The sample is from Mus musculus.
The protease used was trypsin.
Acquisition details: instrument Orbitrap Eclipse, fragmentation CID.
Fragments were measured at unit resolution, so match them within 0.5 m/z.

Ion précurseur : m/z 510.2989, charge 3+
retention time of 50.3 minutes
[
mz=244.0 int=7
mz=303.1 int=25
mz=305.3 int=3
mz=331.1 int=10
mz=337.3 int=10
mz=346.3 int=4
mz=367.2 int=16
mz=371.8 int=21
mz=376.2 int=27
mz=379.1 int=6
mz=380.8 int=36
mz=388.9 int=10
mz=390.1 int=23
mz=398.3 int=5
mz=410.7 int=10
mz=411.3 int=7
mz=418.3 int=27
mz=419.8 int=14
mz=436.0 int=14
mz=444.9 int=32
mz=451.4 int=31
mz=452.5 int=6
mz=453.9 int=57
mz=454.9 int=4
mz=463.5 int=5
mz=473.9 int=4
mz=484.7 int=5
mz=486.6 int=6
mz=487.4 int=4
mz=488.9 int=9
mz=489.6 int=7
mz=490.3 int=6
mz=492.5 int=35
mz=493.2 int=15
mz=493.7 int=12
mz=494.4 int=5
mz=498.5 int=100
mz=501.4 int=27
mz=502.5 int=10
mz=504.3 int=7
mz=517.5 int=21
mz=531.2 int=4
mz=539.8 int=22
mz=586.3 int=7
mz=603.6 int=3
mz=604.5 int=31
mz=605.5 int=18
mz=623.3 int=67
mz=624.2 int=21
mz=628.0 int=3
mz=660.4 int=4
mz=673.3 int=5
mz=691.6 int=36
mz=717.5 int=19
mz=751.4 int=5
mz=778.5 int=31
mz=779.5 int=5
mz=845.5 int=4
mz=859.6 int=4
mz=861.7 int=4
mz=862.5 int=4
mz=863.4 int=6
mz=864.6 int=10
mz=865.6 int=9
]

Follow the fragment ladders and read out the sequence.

The 3+ precursor ion, m/z 510.2989, has neutral mass 1527.875 Da.

y series, C-terminal end first, starting from the mass of water plus a proton (19.018):
y1 451.4: +432.4 = K(+304.21)
y3 623.3: +171.9 = a gap that fits A + T, or D + G (order open)
y4 751.4: +128.1 = Q
Taking the last y ion from MH+ leaves 777.5 = a stretch of undetermined residues

b ions, from the N-terminus, starting at a proton (1.007):
b1 418.3: +417.3 = L/I with the terminal +304.21
b2 517.5: +99.2 = V
b3 604.5: +87.0 = S
b4 691.6: +87.1 = S
b5 778.5: +86.9 = S

Combined: (tmtpro)-LVSSSQ[gap 171.9]K(tmtpro). These steps give only the mass of each gap. L = Leu or Ile.

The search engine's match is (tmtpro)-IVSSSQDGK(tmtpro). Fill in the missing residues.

Gap 171.9 -> DG (172.048)
The peptide's calculated mass is 1527.875 Da.

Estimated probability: 99%
Fragment annotation: {"337.3": "b4-18(2+)", "346.3": "b4(2+)", "376.2": "y4(2+)", "380.8": "b5-18(2+)", "390.1": "b5(2+)", "418.3": "b1", "419.8": "y5(2+)", "444.9": "b6-18(2+)", "451.4": "y1", "452.5": "y1 13C", "453.9": "b6(2+)", "463.5": "y6(2+)", "517.5": "b2", "539.8": "b8(2+)", "604.5": "b3", "623.3": "y3", "624.2": "y3 13C", "691.6": "b4", "751.4": "y4", "778.5": "b5", "779.5": "b5 13C"}